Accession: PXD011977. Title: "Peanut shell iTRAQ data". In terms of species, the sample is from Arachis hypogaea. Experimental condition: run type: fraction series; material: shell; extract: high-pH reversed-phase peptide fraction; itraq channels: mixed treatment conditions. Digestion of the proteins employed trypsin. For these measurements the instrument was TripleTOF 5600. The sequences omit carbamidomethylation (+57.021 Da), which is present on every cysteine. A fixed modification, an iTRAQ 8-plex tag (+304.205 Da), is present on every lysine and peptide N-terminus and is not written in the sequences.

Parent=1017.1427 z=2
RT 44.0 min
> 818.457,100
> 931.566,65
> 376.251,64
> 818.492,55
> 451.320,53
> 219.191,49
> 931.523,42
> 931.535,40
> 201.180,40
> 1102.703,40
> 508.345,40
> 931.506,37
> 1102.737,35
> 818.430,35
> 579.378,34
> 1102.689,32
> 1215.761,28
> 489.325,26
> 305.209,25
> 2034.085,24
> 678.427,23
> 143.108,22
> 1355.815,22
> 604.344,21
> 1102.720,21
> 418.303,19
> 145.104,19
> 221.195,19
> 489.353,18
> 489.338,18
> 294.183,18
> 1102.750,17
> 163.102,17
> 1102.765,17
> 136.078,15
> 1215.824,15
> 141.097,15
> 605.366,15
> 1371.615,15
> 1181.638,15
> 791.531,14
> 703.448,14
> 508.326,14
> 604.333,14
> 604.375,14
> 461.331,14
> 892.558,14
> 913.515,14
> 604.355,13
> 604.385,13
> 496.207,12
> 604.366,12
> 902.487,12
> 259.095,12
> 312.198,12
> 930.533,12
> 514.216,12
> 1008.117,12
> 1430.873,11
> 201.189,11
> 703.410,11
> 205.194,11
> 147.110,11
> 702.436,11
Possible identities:
#1 ALDVDIPITLVAGK | 99%
PTMs: only the fixed ones | Molecular formula: C79[13C]14H161N21[15N]2O26 | Bonds covered: 10 of 13 | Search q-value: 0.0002 | Source protein: Beta-galactosidase (Ahy_B08g094098, A0A444Y7Y6) | Neutral mass: 2032.271 Da | Stretches of unproven order: V4-D5, P7-T9
Labelled peaks: {"376.251": "b1", "451.320": "y1", "489.338": "b2", "508.345": "y2", "579.378": "y3", "604.366": "b3", "791.531": "y5", "818.457": "b5", "931.535": "b6", "1008.117": "precursor-H2O²⁺", "1102.720": "y8", "1355.815": "b10"}